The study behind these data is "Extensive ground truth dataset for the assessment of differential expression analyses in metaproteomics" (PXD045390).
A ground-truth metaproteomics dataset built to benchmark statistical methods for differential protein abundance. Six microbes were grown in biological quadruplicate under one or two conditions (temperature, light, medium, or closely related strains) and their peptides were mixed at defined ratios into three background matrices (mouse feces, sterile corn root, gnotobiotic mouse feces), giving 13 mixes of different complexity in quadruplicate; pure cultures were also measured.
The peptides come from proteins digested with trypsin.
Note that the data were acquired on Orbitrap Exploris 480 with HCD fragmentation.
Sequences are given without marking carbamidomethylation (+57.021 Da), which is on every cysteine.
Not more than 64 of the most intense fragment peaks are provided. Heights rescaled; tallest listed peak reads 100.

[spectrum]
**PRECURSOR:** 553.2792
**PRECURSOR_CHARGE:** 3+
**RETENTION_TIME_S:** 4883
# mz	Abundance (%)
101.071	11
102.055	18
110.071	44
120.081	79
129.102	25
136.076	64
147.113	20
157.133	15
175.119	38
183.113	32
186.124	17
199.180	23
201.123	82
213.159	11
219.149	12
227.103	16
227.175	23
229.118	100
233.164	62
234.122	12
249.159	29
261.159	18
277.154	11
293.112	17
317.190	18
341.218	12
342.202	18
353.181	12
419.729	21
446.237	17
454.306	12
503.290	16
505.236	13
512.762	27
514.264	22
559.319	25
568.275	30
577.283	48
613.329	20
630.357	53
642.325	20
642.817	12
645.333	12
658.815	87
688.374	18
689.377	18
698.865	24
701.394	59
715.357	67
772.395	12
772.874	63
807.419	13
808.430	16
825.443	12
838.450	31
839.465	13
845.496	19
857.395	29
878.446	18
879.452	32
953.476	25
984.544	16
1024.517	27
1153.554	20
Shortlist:
* LDLYEADHAALEAAR 0.99
Mods: none
Molecular formula: C72H112N20O25
Precursor error: +3.0 ppm
Share of listed intensity explained: 59%
Cleavages seen: 13 of 14
Stretches of unproven order: none
Identified fragments: 175.119: y1, 317.190: y3, 446.237: y4, 559.319: y5, 630.357: y6, 701.394: y7, 838.450: y8, 419.729: y8++, 953.476: y9, 1024.517: y10, 512.762: y10++, 1153.554: y11, 577.283: y11++, 658.815: y12++, 715.357: y13++, 772.874: y14++, 229.118: b2, 342.202: b3, 613.329: y6-NH3, 568.275: y11-H2O++, 201.123: a2, 249.159: int(LY-CO), 277.154: int(LY), 293.112: int(YE), 102.055: imm(E), 110.071: imm(H), 136.076: imm(Y)